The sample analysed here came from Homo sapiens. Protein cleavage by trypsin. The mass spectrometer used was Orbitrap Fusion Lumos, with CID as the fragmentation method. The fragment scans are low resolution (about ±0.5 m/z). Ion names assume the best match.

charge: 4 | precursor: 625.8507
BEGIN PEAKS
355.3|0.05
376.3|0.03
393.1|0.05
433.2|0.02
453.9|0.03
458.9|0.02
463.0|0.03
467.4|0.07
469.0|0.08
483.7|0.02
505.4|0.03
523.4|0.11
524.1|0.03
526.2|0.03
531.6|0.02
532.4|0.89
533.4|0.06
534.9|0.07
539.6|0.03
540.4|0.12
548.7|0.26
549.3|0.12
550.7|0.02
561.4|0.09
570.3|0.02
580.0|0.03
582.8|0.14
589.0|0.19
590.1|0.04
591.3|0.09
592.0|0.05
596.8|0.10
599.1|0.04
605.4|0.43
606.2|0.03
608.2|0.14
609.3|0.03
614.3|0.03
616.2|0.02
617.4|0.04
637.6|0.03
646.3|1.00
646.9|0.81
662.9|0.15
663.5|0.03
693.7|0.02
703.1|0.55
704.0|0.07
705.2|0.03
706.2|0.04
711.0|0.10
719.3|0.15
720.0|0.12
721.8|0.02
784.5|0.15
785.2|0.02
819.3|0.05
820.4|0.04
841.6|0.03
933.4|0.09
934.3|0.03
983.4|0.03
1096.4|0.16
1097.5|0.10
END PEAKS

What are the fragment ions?
376.3 -> y1+ +K(tmt); 433.2 -> y2+ +G; 570.3 -> y3+ +H; 532.4 -> y8++; 589.0 -> y9++ +L; 646.3 -> y10++ +D; 703.1 -> y11++ +I; 469.0 -> y11+++; 784.5 -> y12++ +Y; 841.6 -> y13++ +N; 561.4 -> y13+++; 706.2 -> b5+; 819.3 -> b6+ +L; 933.4 -> b7+ +N; 1096.4 -> b8+ +Y; 548.7 -> b8++; 605.4 -> b9++ +I; 662.9 -> b10++ +D; 719.3 -> b11++ +L; 934.3 -> b7+ isotope; 1097.5 -> b8+ isotope

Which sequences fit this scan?
YHYELLNYIDLPVLAIHGK(tmt) (almost certain, 99%)

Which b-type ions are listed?
b5, b6, b7, b8, b9, b10 and b11.

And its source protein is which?
ATP-dependent RNA helicase DDX18 (DDX18, Q9NVP1), residues 440 to 458.